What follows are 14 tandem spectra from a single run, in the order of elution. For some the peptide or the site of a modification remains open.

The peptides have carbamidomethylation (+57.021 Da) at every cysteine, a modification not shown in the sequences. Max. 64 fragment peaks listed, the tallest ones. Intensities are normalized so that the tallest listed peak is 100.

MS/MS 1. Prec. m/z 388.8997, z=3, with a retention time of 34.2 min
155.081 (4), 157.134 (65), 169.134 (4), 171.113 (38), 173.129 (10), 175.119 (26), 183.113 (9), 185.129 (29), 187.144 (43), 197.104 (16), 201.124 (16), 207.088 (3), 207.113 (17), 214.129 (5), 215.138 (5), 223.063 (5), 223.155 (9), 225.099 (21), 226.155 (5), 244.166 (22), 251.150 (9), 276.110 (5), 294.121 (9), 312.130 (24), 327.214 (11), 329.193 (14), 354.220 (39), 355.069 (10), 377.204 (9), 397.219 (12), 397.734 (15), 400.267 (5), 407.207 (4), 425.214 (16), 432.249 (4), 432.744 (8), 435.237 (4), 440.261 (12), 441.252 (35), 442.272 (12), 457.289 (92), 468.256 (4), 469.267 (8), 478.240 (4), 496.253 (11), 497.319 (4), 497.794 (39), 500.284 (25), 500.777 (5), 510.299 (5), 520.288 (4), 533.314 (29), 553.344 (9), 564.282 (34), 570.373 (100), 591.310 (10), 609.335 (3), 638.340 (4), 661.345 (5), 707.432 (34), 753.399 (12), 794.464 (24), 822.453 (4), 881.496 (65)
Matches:
- VAISSHLGRPK [secure, 99%]
Error: -0.2 ppm | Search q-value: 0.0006
Peak assignments: 570.373 = y5 | 457.289 = y4 | 881.496 = y8 | 157.134 = AI-CO internal | 354.220 = y6++ | 497.794 = y9++ | 171.113 = b2 | 441.252 = y8++ | 707.432 = y6 | 533.314 = y10++ | 185.129 = AI internal | 312.130 = SSH internal | 794.464 = y7 | 244.166 = y2 | 225.099 = SH internal | 201.124 = IS internal | 425.214 = ISSH internal | 197.104 = SH-CO internal | 397.734 = y7++ | 440.261 = y4-NH3 | 327.214 = LGR internal | 173.129 = IS-CO internal | 553.344 = y5-NH3 | 251.150 = HL internal | 223.155 = HL-CO internal | 183.113 = IS-H2O internal | 294.121 = SSH-H2O internal | 214.129 = GR internal | 400.267 = y3 | 226.155 = y2-H2O | 432.249 = y8-H2O++ | 207.088 = SH-H2O internal

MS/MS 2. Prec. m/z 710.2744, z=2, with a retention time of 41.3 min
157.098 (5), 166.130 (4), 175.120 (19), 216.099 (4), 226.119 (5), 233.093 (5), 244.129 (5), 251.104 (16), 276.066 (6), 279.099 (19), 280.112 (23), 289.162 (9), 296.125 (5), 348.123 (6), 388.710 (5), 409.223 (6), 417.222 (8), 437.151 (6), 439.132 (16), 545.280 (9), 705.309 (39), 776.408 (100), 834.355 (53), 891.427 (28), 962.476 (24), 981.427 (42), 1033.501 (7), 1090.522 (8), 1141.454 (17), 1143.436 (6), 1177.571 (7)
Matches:
- YDCFECQQNR [secure, 99%]
Error: -0.1 ppm | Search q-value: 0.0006
Peak assignments: 834.355 = y6 | 981.427 = y7 | 705.309 = y5 | 279.099 = b2 | 175.120 = y1 | 1141.454 = y8 | 251.104 = a2 | 439.132 = b3 | 545.280 = y4 | 289.162 = y2 | 417.222 = y3 | 276.066 = DC internal | 437.151 = CFE internal

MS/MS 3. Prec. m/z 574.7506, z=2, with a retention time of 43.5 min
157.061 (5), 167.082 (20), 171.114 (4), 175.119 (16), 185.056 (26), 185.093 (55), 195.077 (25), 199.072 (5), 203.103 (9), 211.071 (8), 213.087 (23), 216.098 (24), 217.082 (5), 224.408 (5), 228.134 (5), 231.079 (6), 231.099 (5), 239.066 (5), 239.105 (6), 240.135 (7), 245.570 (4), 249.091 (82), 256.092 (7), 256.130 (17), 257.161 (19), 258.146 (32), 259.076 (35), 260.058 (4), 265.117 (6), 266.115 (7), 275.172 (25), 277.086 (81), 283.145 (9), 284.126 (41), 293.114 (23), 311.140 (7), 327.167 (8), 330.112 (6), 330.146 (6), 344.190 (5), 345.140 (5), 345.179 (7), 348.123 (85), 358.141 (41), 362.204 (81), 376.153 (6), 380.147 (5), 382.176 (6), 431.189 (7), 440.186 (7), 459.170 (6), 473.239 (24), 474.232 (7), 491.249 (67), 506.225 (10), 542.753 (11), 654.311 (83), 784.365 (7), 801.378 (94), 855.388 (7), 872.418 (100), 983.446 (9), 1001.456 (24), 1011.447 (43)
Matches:
- M[+15.9949]EAFYESQK [secure, 99%]
Error: +0.9 ppm | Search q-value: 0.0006
Peak assignments: 872.418 = y7 | 801.378 = y6 | 348.123 = b3 | 654.311 = y5 | 249.091 = a2 | 362.204 = y3 | 277.086 = b2 | 491.249 = y4 | 284.126 = b3-CH4SO | 259.076 = b2-H2O | 258.146 = y2-NH3 | 275.172 = y2 | 216.098 = SQ internal | 473.239 = y4-H2O | 1001.456 = y8 | 293.114 = YE internal | 213.087 = b2-CH4SO | 257.161 = y2-H2O | 542.753 = prec-CH4SO++ | 983.446 = y8-H2O | 283.145 = FY-CO internal | 345.179 = y3-NH3 | 311.140 = FY internal | 855.388 = y7-NH3 | 440.186 = FYE internal | 382.176 = AFY internal | 330.112 = b3-H2O | 265.117 = YE-CO internal | 217.082 = ES internal | 344.190 = y3-H2O | 380.147 = YES internal | 345.140 = ESQ internal | 199.072 = ES-H2O internal

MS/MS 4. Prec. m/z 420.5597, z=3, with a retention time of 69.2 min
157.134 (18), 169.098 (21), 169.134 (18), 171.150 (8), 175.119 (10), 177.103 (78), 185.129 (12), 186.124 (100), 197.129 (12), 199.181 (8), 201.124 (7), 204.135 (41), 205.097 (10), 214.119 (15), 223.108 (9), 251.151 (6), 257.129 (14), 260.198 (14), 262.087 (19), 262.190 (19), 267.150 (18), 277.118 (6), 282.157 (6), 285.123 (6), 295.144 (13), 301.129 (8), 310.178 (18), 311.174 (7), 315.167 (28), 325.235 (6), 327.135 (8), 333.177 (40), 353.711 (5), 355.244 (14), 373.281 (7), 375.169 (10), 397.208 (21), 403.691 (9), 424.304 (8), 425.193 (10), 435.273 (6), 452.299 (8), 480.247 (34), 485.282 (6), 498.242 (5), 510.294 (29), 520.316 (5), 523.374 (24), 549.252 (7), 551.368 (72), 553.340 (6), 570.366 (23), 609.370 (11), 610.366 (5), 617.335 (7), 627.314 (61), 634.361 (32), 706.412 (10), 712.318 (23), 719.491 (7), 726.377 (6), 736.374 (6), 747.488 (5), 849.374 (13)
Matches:
- IALLHYTDGEK [probable, 85%]
Error: +1.2 ppm | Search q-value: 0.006
Peak assignments: 333.177 = y3 | 315.167 = y3-H2O | 712.318 = y6 | 157.134 = a2 | 849.374 = y7 | 185.129 = b2 | 425.193 = y7++ | 549.252 = y5

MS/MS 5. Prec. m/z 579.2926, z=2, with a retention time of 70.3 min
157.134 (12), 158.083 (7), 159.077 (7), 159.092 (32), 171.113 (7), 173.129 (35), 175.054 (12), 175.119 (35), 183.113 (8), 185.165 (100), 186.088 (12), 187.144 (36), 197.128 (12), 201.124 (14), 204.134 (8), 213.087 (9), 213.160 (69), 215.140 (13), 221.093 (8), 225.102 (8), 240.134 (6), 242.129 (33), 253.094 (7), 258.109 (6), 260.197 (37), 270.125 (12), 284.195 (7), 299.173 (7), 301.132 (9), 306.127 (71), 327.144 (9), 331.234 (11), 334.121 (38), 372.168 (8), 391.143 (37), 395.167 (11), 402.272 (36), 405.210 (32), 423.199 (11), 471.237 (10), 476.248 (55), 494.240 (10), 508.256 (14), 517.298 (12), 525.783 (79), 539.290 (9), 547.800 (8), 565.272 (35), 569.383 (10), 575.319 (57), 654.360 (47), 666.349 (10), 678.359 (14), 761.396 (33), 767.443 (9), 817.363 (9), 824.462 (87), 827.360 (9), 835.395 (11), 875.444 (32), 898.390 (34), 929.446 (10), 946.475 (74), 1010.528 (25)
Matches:
- M[+15.9949]WGLHDAAIK [secure, 99%]
Error: +0.6 ppm | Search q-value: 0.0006
Peak assignments: 824.462 = y8 | 306.127 = a2 | 654.360 = y6 | 334.121 = b2 | 391.143 = b3 | 260.197 = y2 | 402.272 = y4 | 898.390 = b8 | 159.092 = immonium W | 1010.528 = y9 | 517.298 = y5 | 270.125 = b2-CH4SO | 395.167 = HDAA internal | 423.199 = GLHD internal | 331.234 = y3 | 767.443 = y7 | 827.360 = b7 | 327.144 = b3-CH4SO | 258.109 = DAA internal

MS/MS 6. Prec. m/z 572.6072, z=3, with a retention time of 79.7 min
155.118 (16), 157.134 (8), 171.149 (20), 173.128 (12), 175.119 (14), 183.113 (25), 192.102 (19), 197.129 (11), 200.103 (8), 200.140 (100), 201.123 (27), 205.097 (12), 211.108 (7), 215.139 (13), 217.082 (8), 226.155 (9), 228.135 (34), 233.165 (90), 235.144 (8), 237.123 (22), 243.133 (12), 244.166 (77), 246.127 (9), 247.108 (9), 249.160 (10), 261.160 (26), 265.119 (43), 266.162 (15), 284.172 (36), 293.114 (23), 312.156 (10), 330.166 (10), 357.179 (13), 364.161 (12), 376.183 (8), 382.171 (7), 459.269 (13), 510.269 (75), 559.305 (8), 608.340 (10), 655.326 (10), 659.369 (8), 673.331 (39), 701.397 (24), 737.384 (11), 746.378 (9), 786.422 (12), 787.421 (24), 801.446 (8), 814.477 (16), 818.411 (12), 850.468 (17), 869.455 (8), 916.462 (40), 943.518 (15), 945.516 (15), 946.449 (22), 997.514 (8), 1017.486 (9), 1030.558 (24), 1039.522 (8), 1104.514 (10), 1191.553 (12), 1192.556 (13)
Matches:
- FLYTSSACIYPEHK [secure, 99%]
Error: -1.6 ppm | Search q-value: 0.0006
Peak assignments: 233.165 = a2 | 510.269 = y4 | 673.331 = y5 | 284.172 = y2 | 261.160 = b2 | 946.449 = y7 | 266.162 = y2-H2O | 1192.556 = y10 isotope | 364.161 = PEH internal | 786.422 = y6 | 1191.553 = y10 | 1104.514 = y9 | 655.326 = y5-H2O | 1017.486 = y8

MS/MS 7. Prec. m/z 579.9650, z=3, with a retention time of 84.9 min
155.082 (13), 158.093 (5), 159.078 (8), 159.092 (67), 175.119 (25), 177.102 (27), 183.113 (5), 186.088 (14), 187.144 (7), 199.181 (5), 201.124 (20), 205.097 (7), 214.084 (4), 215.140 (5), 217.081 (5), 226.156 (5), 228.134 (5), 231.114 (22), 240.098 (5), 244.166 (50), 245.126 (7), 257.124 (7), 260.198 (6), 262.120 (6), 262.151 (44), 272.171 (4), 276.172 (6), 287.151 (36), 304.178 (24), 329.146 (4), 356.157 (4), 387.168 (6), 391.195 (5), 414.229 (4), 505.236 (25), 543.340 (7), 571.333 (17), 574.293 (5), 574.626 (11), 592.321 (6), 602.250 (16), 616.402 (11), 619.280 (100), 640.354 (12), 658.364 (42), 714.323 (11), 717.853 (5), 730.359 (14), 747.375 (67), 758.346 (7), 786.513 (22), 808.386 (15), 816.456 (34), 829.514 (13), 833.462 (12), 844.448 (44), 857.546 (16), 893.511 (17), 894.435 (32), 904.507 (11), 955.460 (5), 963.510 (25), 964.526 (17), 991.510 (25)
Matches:
- FRPGLSWFKNNESR [secure, 99%]
Error: -0.9 ppm | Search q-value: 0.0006
Peak assignments: 619.280 = y5 | 747.375 = y6 | 159.092 = immonium W | 844.448 = b7 | 262.151 = y2 | 658.364 = b6 | 287.151 = b2-NH3 | 816.456 = a7 | 894.435 = y7 | 505.236 = y4 | 175.119 = y1 | 991.510 = b8 | 304.178 = b2 | 201.124 = LS internal | 571.333 = b5 | 602.250 = y5-NH3 | 730.359 = y6-NH3 | 155.082 = PG internal | 640.354 = b6-H2O | 543.340 = a5 | 245.126 = y2-NH3 | 276.172 = FK internal | 183.113 = LS-H2O internal | 574.293 = prec-NH3+++ | 217.081 = ES internal | 158.093 = y1-NH3 | 391.195 = y3 | 717.853 = y12++

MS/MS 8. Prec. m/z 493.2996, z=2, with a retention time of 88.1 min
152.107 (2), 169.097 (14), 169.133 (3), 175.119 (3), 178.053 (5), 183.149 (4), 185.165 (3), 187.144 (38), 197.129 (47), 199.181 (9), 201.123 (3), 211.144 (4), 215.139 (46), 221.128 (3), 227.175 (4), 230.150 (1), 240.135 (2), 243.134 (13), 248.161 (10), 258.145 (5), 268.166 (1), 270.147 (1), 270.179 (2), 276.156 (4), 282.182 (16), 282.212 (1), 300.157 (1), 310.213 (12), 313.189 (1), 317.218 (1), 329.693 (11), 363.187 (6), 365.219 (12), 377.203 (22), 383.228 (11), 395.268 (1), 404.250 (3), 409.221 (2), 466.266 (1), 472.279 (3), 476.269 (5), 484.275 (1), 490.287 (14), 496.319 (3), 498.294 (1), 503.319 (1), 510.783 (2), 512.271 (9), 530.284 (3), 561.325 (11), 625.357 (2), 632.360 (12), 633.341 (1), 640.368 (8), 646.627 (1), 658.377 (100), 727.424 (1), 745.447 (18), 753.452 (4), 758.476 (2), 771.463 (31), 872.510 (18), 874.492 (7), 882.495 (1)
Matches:
- ITLPALTEK [uncertain, 50%]
- ITLPAITEK [uncertain, 50%]
Mass alone cannot separate the I and L versions.
Peak assignments under the best match: 658.377 = y6 | 197.129 = b2-H2O | 215.139 = b2 | 187.144 = a2 | 771.463 = y7 | 377.203 = y3 | 872.510 = y8 | 282.182 = LPA internal | 490.287 = y4 | 169.097 = PA internal | 310.213 = b3-H2O | 561.325 = y5 | 383.228 = TLPA internal | 329.693 = y6++ | 512.271 = PALTE internal | 640.368 = y6-H2O | 258.145 = y2-H2O | 183.149 = LP-CO internal | 211.144 = LP internal | 276.156 = y2 | 753.452 = y7-H2O | 496.319 = b5 | 472.279 = y4-H2O | 395.268 = LPAL internal

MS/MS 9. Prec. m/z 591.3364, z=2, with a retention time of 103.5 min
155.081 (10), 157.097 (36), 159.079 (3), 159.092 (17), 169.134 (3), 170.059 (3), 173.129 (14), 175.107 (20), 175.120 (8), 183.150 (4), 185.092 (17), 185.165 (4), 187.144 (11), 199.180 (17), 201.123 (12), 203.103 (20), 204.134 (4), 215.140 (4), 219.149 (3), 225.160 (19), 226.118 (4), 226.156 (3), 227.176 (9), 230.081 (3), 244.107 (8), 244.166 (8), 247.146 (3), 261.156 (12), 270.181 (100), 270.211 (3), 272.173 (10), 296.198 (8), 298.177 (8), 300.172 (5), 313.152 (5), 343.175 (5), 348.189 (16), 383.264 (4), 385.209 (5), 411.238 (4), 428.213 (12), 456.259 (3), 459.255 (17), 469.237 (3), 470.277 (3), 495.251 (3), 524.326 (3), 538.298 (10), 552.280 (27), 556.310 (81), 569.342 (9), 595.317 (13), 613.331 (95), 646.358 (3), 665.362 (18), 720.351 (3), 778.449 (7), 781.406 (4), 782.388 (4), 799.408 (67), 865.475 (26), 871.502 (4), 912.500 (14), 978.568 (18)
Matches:
- GVLLWGPPGTGK [secure, 99%]
Error: -1.9 ppm | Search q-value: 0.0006
Peak assignments: 270.181 = b3 | 613.331 = y7 | 556.310 = y6 | 799.408 = y8 | 157.097 = b2 | 159.092 = immonium W | 459.255 = y5 | 199.180 = LL-CO internal | 912.500 = y9 | 595.317 = y7-H2O | 538.298 = y6-H2O | 272.173 = LW-CO internal | 155.081 = GP internal | 227.176 = LL internal | 569.342 = b5 | 244.107 = WG internal | 300.172 = LW internal | 313.152 = PGTG internal | 782.388 = y8-NH3 | 383.264 = b4 | 204.134 = y2 | 781.406 = y8-H2O | 470.277 = LLWG internal

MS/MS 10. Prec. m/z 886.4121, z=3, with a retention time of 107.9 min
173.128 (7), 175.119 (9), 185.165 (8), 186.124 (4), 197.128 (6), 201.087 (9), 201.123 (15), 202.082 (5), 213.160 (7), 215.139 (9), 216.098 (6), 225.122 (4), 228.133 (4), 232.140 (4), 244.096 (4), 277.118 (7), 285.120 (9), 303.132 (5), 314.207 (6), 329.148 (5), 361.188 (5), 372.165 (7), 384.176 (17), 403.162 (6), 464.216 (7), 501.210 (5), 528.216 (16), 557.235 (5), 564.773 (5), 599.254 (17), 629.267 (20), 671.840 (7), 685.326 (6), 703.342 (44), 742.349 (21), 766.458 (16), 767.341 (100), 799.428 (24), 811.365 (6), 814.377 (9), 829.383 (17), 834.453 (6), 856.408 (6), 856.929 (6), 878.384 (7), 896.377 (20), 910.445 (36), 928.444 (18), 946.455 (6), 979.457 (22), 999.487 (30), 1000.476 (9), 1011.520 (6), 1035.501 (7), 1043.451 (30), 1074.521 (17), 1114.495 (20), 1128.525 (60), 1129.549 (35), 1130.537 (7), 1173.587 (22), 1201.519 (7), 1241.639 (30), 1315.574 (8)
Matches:
- AYHEQLSVAEITNSAFEPASM[+15.9949]M[+15.9949]AK [secure, 99%]
Error: -0.2 ppm | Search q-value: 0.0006
Peak assignments: 767.341 = y7 | 1128.525 = b10 | 703.342 = y7-CH4SO | 910.445 = b8-H2O | 1241.639 = b11 | 1043.451 = y9 | 999.487 = b9 | 979.457 = y9-CH4SO | 742.349 = b6 | 1114.495 = y10 | 629.267 = b5 | 896.377 = y8 | 928.444 = b8 | 384.176 = y7++ | 829.383 = b7 | 599.254 = y5 | 201.123 = y2-NH3 | 285.120 = TNS-H2O internal | 215.139 = IT internal | 201.087 = AE internal | 1315.574 = y12 | 878.384 = y8-H2O | 1201.519 = y11 | 277.118 = FE internal | 372.165 = b3 | 671.840 = b12++ | 403.162 = PASM[+15.9949] internal | 811.365 = b7-H2O | 197.128 = IT-H2O internal | 216.098 = TN internal | 501.210 = b4 | 303.132 = TNS internal | 564.773 = b10++ | 202.082 = NS internal

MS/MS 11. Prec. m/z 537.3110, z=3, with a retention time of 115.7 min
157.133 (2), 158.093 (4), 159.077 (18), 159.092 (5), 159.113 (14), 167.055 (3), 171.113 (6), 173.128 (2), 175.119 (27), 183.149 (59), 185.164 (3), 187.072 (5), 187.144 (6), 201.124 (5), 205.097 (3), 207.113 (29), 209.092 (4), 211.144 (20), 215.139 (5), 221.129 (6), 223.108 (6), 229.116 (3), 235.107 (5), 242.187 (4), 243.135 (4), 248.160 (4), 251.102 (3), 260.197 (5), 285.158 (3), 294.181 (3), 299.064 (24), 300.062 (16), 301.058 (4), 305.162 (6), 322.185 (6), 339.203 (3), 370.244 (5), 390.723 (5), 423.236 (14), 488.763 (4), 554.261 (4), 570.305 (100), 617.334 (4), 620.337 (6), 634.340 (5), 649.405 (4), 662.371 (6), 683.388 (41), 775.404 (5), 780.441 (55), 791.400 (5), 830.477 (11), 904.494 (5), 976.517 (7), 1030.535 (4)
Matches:
- IKQPISYPIFTFR [probable, 90%]
Error: +5.2 ppm | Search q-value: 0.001
Peak assignments: 570.305 = y4 | 183.149 = PI-CO internal | 780.441 = y6 | 683.388 = y5 | 175.119 = y1 | 211.144 = PI internal | 423.236 = y3 | 830.477 = b7 | 322.185 = y2 | 223.108 = SY-CO internal | 305.162 = y2-NH3 | 201.124 = IS internal | 390.723 = y6++ | 370.244 = b3 | 242.187 = b2 | 1030.535 = y8 | 158.093 = y1-NH3 | 649.405 = b6-H2O | 339.203 = QPI internal | 251.102 = SY internal | 173.128 = IS-CO internal

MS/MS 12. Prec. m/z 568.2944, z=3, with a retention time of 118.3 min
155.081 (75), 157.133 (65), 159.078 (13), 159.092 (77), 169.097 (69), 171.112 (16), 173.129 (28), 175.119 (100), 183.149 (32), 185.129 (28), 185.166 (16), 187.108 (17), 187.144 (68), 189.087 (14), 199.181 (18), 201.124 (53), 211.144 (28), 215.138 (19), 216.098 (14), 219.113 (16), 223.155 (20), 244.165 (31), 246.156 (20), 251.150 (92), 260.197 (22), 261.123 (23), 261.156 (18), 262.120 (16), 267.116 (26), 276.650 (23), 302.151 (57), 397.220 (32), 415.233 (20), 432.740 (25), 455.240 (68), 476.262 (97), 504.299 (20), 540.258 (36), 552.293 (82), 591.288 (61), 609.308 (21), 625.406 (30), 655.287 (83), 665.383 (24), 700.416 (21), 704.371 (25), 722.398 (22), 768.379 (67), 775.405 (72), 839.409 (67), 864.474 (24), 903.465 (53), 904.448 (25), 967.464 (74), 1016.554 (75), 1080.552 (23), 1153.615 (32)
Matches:
- APGFIHLQALDFM[+15.9949]AR [secure, 99%]
Error: -2.8 ppm | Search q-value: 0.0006
Peak assignments: 175.119 = y1 | 476.262 = y4-CH4SO | 655.287 = y5 | 552.293 = PGFIH internal | 1016.554 = y9-CH4SO | 967.464 = y8 | 775.405 = y7-CH4SO | 169.097 = b2 | 455.240 = GFIH internal | 768.379 = y6 | 839.409 = y7 | 591.288 = y5-CH4SO | 302.151 = PGF internal | 903.465 = y8-CH4SO | 540.258 = y4 | 1153.615 = y10-CH4SO | 432.740 = b8++ | 704.371 = y6-CH4SO | 864.474 = b8 | 1080.552 = y9 | 609.308 = y10++ | 415.233 = PGFI internal | 246.156 = y2 | 262.120 = y4-NH3++

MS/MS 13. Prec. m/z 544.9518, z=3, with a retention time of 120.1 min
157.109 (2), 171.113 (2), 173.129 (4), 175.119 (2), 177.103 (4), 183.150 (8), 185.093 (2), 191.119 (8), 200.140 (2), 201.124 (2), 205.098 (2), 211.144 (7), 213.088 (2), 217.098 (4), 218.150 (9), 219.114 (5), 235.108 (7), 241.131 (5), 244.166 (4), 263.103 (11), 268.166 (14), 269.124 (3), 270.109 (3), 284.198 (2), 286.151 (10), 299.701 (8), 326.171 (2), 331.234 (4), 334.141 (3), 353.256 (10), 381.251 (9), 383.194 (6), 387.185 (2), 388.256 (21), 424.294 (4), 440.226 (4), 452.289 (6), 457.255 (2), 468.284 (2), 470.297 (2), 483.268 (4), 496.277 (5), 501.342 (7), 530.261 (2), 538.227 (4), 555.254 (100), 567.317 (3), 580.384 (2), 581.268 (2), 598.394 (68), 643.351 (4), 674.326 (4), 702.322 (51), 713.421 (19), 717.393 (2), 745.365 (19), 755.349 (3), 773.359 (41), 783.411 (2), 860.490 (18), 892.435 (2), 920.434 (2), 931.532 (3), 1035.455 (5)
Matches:
- REPGDFAFDPLGLAK [secure, 99%]
Error: +1.7 ppm | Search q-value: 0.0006
Peak assignments: 555.254 = b5 | 598.394 = y6 | 702.322 = b6 | 773.359 = b7 | 388.256 = y4 | 713.421 = y7 | 745.365 = a7 | 860.490 = y8 | 268.166 = PLG internal | 263.103 = DF internal | 286.151 = b2 | 218.150 = y2 | 381.251 = PLGL internal | 299.701 = y6++ | 191.119 = FA-CO internal | 183.150 = PL-CO internal | 501.342 = y5 | 211.144 = PL internal | 235.108 = DF-CO internal | 452.289 = PLGLA internal | 383.194 = DPLG internal | 1035.455 = b9 | 219.114 = FA internal | 674.326 = a6 | 538.227 = b5-NH3 | 440.226 = b4 | 331.234 = y3 | 270.109 = PGD internal | 931.532 = y9 | 269.124 = b2-NH3 | 334.141 = DFA internal | 755.349 = b7-H2O | 201.124 = y2-NH3 | 200.140 = y2-H2O | 185.093 = DP-CO internal | 171.113 = LG internal | 284.198 = LGL internal | 892.435 = a8 | 326.171 = DPL internal | 213.088 = DP internal | 387.185 = b7++ | 920.434 = b8

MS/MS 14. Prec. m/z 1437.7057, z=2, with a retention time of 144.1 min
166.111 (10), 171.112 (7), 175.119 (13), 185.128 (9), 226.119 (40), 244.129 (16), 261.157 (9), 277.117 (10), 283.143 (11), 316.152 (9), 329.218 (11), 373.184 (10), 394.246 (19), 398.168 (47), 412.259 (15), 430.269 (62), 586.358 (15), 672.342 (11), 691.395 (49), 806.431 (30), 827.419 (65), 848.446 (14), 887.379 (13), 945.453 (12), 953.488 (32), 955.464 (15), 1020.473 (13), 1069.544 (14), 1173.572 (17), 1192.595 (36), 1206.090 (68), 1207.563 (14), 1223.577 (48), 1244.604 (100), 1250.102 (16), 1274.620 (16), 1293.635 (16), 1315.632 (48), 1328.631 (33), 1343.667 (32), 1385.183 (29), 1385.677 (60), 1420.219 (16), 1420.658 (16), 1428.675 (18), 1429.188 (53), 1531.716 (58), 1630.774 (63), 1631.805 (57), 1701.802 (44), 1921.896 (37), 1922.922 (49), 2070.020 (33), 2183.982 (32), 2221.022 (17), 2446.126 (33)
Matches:
- KLSTPQGDCSGLASEVAGYFDKVSSALS [probable, 90%]
Error: +7.5 ppm | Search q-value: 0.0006
Peak assignments: 1244.604 = b12 | 1206.090 = b23++ | 827.419 = b8 | 1630.774 = b16 | 430.269 = b4 | 1385.677 = b27++ isotope | 1531.716 = b15 | 1429.188 = prec-NH3++ | 691.395 = y7 | 1315.632 = b13 | 398.168 = PQGD internal | 1701.802 = b17 | 226.119 = PQ internal | 1921.896 = b19 | 1328.631 = b26++ | 2183.982 = b21 | 953.488 = y9 | 1343.667 = y13 | 806.431 = y8 | 1385.183 = b27++ | 1428.675 = prec-H2O++ | 1173.572 = y11 | 244.129 = DK internal | 412.259 = b4-H2O | 329.218 = b3 | 185.128 = LA internal | 316.152 = SEV internal | 171.112 = GL internal

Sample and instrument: Proteins were subjected to digestion with trypsin. Instrument = Q Exactive.